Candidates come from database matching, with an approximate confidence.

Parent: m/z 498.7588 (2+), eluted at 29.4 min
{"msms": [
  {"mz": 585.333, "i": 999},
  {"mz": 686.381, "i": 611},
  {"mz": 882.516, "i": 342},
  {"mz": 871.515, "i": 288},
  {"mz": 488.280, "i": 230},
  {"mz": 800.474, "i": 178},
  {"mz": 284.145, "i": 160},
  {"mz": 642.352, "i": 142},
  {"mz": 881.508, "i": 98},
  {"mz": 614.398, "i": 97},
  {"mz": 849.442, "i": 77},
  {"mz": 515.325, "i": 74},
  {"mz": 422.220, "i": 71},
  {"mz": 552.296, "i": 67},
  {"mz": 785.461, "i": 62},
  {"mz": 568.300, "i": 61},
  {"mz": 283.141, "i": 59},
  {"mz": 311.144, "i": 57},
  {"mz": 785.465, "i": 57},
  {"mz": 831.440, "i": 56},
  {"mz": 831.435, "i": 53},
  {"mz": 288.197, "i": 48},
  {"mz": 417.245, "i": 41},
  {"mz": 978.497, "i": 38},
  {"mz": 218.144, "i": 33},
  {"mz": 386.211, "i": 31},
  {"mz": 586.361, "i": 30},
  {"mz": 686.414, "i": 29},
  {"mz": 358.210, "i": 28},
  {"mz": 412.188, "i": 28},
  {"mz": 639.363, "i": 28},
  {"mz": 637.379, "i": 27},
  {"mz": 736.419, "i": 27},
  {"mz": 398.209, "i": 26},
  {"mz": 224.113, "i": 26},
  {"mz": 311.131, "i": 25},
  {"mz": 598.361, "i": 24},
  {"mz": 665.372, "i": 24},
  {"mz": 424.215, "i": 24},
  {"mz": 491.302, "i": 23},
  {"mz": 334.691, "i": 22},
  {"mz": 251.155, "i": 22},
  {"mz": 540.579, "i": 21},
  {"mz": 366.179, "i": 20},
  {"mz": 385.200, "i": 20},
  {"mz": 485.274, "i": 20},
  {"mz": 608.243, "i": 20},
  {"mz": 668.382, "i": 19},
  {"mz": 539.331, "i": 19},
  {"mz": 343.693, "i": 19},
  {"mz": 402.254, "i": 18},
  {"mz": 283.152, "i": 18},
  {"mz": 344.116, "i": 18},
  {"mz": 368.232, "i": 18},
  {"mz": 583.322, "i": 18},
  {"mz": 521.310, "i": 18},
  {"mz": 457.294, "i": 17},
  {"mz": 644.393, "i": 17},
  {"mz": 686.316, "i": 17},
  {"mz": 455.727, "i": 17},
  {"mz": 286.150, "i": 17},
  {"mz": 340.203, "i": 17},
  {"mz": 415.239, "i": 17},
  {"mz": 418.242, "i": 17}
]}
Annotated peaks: y3 +ELR 417.245; y4 +A 488.280; y5 +P 585.333; y6 +T 686.381; y6²⁺ 343.693; y7 +Y 849.442; b2 +FY 311.144; b3 +T 412.188; y5-NH3 568.300; y6-H2O 668.382; y6-H2O²⁺ 334.691; y7-H2O 831.435; a2 283.141
Peptide: FYTPAELR
Est. probability: 0.99
Competing matches: none in contention
Modified residues: none | Elemental formula: C47H69N11O13 | Backbone bonds with an ion: 5 of 7 | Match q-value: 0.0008 | Protein match: Holliday junction branch migration complex subunit RuvB (ruvB, B8H454) | Protein positions: 181-188 | Species: Caulobacter vibrioides | Neutral mass: 995.503 Da | Order not fixed by the main ion series: E6-R8

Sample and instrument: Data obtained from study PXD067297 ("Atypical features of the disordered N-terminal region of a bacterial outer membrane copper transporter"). Sample origin: Caulobacter vibrioides NA1000. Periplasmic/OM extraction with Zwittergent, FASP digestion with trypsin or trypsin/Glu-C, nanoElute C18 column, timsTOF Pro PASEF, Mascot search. Sample details: strain: NA1000; medium: PYE. Protease: trypsin. Instrument: timsTOF Pro.